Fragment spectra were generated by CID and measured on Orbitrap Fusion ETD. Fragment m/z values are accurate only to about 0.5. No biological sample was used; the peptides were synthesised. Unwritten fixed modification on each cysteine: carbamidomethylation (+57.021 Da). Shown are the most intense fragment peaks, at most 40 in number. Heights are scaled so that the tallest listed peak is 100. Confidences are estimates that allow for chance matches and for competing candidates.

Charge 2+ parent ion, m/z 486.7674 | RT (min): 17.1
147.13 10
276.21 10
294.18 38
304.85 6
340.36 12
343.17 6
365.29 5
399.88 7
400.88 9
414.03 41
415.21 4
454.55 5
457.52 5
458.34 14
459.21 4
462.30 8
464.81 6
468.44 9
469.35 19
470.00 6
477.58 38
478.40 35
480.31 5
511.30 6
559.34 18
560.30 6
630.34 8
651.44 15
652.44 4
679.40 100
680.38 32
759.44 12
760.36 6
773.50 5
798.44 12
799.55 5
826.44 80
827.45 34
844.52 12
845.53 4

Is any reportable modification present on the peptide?
No modifications to list.

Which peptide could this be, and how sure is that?
1. GREAPPAFK (prob. 99%)

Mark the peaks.
679.40 (b7), 826.44 (b8), 414.03 (b8(2+)), 477.58 (parent-18(2+)), 294.18 (y2), 827.45 (b8 M+1), 680.38 (b7 M+1), 559.34 (y5), 458.34 (y8(2+)), 759.44 (y7), 798.44 (a8), 340.36 (b7(2+)), 276.21 (y2-18), 147.13 (y1), 630.34 (y6), 462.30 (y4), 511.30 (b5), 343.17 (b3), 760.36 (y7 M+1), 560.30 (y5 M+1), 365.29 (y3)

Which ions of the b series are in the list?
b3, b5, b7 and b8.